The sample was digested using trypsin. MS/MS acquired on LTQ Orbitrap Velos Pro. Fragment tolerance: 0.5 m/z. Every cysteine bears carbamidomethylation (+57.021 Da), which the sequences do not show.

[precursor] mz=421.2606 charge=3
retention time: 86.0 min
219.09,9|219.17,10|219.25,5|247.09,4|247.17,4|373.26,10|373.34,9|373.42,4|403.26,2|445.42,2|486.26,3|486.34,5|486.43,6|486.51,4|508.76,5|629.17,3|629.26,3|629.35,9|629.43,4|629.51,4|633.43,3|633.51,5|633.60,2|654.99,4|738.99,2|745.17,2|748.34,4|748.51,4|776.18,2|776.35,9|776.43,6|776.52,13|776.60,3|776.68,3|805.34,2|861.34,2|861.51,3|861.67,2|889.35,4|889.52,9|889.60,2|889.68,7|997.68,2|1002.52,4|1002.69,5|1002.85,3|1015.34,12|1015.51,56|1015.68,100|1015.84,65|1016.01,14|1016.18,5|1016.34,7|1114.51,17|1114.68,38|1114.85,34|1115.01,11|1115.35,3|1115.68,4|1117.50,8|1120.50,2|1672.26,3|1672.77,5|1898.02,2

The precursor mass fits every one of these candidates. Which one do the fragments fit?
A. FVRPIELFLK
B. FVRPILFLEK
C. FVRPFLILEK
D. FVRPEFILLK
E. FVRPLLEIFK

D
Matched fragment ions of the b and y series: 7 for A, 6 for B, 6 for C, 14 for D and 6 for E.

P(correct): 99%
Annotated peaks:
y3	373.26
y4	486.43
y5	633.51
y8	1015.68
y9	1114.68
b2	247.09
b3	403.26
b5	629.35
b6	776.52
b7	889.52
b8	1002.69
y8-H2O	997.68
a2	219.17